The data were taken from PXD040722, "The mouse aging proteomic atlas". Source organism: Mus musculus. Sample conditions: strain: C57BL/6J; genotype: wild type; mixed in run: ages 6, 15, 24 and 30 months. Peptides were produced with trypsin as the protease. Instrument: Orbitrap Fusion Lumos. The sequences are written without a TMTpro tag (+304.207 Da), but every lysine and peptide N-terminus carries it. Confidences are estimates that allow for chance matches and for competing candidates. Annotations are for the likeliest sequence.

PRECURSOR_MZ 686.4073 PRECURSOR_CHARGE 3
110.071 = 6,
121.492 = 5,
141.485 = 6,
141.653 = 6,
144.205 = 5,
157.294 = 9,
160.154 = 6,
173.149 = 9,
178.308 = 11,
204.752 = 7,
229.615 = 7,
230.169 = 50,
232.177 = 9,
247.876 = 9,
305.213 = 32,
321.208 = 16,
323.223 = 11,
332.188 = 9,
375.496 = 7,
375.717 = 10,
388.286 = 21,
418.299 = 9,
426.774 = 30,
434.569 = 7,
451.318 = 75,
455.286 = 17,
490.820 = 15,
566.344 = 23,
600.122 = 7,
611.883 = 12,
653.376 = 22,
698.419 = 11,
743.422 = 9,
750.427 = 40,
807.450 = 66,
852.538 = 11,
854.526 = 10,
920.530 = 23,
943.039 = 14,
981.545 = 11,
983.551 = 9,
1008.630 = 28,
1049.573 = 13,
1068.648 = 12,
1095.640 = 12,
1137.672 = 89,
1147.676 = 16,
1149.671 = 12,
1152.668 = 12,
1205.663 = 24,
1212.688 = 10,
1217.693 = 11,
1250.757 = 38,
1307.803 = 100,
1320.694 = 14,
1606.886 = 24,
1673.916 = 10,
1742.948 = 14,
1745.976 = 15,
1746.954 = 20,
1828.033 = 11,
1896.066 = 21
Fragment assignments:
451.318	y1 +K
566.344	y2 +D
653.376	y3 +S
750.427	y4 +P
375.717	y4(2+)
807.450	y5 +G
920.530	y6 +L
1049.573	y7 +E
1205.663	y9 +GV
1320.694	y10 +D
852.538	b2 +KD
426.774	b2(2+)
455.286	b3(2+) +G
1008.630	b4 +V
1137.672	b5 +E
1250.757	b6 +L
1606.886	b10
305.213	cleaved tag
Peptide matches: {"KDGVELGPSDK": "99%"}
Modifications: only the fixed ones | Molecular formula: C72[13C]21H156N16[15N]6O28 | Intensity explained: 49% | Bonds covered: 10 of 10 | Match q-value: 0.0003 | Protein: Obscurin (Obscn, A2AAJ9) | Protein positions: 3113-3123 | Protein's organism: Mus musculus | Stretches of unproven order: none